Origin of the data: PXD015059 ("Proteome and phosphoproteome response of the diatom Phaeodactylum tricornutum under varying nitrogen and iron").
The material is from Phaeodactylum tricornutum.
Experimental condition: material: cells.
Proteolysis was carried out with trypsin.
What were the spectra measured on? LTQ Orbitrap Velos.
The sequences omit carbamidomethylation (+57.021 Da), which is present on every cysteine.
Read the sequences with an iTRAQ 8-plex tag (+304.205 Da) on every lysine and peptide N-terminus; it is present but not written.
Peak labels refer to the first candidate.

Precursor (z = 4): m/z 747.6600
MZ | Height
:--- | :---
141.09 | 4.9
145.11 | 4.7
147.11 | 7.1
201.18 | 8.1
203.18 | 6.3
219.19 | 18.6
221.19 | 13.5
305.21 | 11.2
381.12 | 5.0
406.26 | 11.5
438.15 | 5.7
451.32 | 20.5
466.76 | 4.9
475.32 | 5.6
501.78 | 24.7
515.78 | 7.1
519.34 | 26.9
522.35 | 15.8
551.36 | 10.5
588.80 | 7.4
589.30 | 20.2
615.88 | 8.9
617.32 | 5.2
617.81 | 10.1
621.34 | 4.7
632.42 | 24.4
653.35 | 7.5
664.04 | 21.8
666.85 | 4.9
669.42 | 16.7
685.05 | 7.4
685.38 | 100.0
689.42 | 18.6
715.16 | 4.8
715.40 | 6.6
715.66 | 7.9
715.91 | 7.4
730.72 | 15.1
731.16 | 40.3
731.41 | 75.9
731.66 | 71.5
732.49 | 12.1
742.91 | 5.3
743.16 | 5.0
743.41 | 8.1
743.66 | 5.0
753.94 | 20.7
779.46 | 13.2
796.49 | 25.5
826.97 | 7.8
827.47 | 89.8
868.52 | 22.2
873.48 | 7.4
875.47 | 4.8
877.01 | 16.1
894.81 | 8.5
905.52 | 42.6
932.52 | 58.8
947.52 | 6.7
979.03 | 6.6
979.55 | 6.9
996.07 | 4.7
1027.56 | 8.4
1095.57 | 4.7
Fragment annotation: y8++ 827.47, parent-CH4SO++++ 731.66, b6-H2O 932.52, y10++ 905.52, b2 519.34, b3 632.42, y7++ 753.94, y1 451.32, y6++ 689.42, y3 669.42, y9++ 877.01, y2 522.35, b4 779.46, b1 406.26, y4++ 551.36, y5++ 615.88, parent-NH3++++ 743.41, parent-NH3++++ isotope 743.66, parent-H2O++++ 743.16
Best match: TIIM(+15.99)NGPMGVFEFEKFAK
Match probability: 0.80
Other contenders: TIIMNGPM(+15.99)GVFEFEKFAK (prob. 0.10)
Precursor neutral mass: 2986.611 Da